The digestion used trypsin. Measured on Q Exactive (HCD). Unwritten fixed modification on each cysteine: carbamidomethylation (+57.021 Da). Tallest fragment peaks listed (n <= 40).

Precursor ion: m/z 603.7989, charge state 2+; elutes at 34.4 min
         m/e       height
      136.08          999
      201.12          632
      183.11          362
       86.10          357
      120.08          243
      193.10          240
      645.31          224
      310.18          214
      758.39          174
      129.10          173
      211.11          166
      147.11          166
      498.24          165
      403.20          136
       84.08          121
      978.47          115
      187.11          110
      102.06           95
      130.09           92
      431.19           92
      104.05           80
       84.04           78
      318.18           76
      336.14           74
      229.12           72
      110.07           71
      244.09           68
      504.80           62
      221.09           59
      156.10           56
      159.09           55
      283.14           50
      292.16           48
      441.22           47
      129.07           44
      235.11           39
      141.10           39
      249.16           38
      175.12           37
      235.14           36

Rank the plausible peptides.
{"EVGYLFGMYK": "99%"}

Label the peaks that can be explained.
[(136.08, "imm Y"), (201.12, "a2"), (86.10, "imm L/I"), (120.08, "imm F"), (193.10, "internal GY-CO"), (645.31, "y5"), (310.18, "y2"), (758.39, "y6"), (129.10, "y1-H2O"), (211.11, "b2-H2O"), (147.11, "y1"), (498.24, "y4"), (84.08, "imm K-NH3"), (978.47, "y8"), (102.06, "a1"), (130.09, "y1-NH3"), (431.19, "b4-H2O"), (104.05, "imm M"), (84.04, "imm E-H2O"), (318.18, "internal LFG"), (336.14, "internal FGM"), (229.12, "b2"), (221.09, "internal GY"), (292.16, "y2-H2O"), (441.22, "y3")]